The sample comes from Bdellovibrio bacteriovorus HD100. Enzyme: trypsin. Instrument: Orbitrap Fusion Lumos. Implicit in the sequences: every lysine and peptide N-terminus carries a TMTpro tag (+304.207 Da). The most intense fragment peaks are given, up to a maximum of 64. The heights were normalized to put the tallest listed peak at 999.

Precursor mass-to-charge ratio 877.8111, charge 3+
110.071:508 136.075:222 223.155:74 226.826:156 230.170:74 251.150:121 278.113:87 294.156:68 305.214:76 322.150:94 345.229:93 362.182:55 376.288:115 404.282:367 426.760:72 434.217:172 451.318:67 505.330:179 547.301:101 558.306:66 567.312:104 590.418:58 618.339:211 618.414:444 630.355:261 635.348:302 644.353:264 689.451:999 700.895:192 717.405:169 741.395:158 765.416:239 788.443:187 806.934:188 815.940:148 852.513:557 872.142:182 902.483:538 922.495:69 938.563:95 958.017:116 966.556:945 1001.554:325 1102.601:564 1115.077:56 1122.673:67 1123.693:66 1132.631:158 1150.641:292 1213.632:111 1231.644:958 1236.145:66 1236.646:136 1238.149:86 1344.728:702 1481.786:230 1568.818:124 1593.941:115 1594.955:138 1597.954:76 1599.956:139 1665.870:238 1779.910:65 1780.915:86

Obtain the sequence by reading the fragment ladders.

Precursor record: m/z 877.8111 | charge 3+ | neutral mass 2630.411 Da.

In the y series, reading runs from the C-terminus and begins at water plus a proton (19.018):
y(n) 434.217: +415.199 = an unresolved gap
y(n) 547.301: +113.084 = L/I
y(n) 618.339: +71.038 = A
y(n) 717.405: +99.066 = V
y(n) 788.443: +71.038 = A
y(n) 902.483: +114.040 = N
y(n) 1001.554: +99.071 = V
y(n) 1102.601: +101.047 = T
y(n) 1231.644: +129.043 = E
y(n) 1344.728: +113.084 = L/I
y(n) 1481.786: +137.058 = H
y(n) 1568.818: +87.032 = S
y(n) 1665.870: +97.052 = P
y(n) 1779.910: +114.040 = N
Last y -> MH+ (whole peptide): 851.51 = an unresolved gap

b ladder (N-terminus first), start = proton (1.007):
b1 404.282: +403.275 = V with the terminal +304.21
b2 505.330: +101.048 = T
b3 618.414: +113.084 = L/I
b4 689.451: +71.037 = A
b5 852.513: +163.062 = Y
b6 966.556: +114.043 = N
b8 1150.641: +184.085 = perhaps P + S (order unknown)

Combined: VTLAYNPSHLETVNAVAL{415.199}. These steps give only the mass of each gap. Each L may be isoleucine.

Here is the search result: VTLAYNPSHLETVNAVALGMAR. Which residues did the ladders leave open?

Gap 415.199 -> GMAR (415.200)
Calculated mass 2630.417 Da; observed 2630.411 Da.

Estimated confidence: 99%
Fragment matches: 689.451 = b4; 1231.644 = y12; 966.556 = b6; 1344.728 = y13; 1102.601 = y11; 852.513 = b5; 902.483 = y9; 110.071 = imm H; 618.414 = b3; 404.282 = b1; 1001.554 = y10; 635.348 = b9-H2O++; 1150.641 = b8; 644.353 = b9++; 765.416 = b11++; 1665.870 = y16; 1481.786 = y14; 136.075 = imm Y; 618.339 = y6; 700.895 = b10++; 806.934 = b12-H2O++; 788.443 = y8; 872.142 = precursor-NH3+++; 505.330 = b2; 434.217 = y4; 717.405 = y7; 741.395 = y14++; 1132.631 = b8-H2O; 815.940 = b12++; 1568.818 = y15; 251.150 = int HL; 958.017 = b15++; 376.288 = a1; 1213.632 = y12-H2O; 547.301 = y5; 938.563 = a6; 322.150 = int PSH; 278.113 = int YN; 1780.915 = y17 iso1; 305.214 = cleaved tag; 223.155 = int HL-CO; 922.495 = b14++; 1779.910 = y17; 590.418 = a3